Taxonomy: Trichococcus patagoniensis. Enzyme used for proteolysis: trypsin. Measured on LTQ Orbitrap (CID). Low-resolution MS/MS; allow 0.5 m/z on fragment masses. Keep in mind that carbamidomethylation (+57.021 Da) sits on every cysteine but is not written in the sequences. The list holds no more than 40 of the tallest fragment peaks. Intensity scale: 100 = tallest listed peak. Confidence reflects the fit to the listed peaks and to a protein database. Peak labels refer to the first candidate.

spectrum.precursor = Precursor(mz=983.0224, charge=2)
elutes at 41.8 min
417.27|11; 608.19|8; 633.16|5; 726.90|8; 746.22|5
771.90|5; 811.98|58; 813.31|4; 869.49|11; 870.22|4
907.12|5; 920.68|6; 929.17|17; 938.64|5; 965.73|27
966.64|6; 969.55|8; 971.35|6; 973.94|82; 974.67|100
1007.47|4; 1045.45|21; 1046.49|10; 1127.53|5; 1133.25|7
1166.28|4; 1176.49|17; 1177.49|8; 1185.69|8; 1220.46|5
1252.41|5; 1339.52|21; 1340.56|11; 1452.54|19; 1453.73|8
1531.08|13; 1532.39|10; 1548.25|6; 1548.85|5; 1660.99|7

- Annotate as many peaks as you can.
  parent-H2O^2 at 973.94; y(14)^2 at 811.98; y(9) at 1045.45; y(11) at 1339.52; y(12) at 1452.54; y(10) at 1176.49; y(11) iso1 at 1340.56; y(3) at 417.27; y(15)^2 at 869.49; y(9) iso1 at 1046.49; y(12) iso1 at 1453.73; b(6)-H2O at 608.19; y(12)^2 at 726.90; y(10) iso1 at 1177.49; y(8)-NH3 at 971.35; y(6) at 746.22; y(5) at 633.16

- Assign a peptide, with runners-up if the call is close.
  * QVDGIIYMGNKITDELR - 0.99

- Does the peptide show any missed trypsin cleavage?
  Number missed: 1, directly after K11.

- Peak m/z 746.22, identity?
  mz=746.22; ion=y(6); description=the last 6 residues (ITDELR), charge 1+

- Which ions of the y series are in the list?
  y3, y5, y6, y9, y10, y11, y12, y14 and y15.